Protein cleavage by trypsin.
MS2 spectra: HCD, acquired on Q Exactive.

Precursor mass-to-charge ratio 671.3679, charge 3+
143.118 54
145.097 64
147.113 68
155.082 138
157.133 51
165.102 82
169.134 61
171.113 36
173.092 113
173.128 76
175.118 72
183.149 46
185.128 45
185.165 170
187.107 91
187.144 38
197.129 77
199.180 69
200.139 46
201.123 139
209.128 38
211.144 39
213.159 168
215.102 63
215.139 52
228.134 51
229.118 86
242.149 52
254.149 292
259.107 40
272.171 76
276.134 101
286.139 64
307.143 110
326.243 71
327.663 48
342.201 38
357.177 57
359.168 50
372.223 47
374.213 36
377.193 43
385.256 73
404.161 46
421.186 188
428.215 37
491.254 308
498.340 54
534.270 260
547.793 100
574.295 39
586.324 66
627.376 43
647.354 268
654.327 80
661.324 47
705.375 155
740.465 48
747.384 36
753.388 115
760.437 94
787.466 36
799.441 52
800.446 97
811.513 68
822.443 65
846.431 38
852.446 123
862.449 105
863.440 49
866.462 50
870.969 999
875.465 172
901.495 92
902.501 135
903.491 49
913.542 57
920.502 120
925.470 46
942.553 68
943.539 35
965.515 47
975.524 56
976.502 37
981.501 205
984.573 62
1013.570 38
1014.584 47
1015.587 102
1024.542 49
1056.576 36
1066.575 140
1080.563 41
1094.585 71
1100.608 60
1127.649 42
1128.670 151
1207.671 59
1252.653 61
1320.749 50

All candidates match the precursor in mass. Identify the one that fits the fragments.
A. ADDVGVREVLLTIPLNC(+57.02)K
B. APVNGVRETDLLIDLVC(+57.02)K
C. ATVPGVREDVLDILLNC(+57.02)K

It is C, ATVPGVREDVLDILLNC(+57.02)K. A count of matched b and y ions gives 5 for A, 3 for B and 14 for C.

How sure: secure
Assignments: y15++ at 870.97; b3-H2O at 254.15; y5 at 647.35; y4 at 534.27; y3 at 421.19; y7 at 875.47; b2-H2O at 155.08; y16++ at 920.50; b2 at 173.09; y2 at 307.14; y15-NH3++ at 862.45; y6 at 760.44; y1 at 147.11; y14++ at 822.44; a2 at 145.10; b12 at 1252.65; b10 at 1024.54; b9 at 925.47; y3-NH3 at 404.16; internal-LDI at 342.20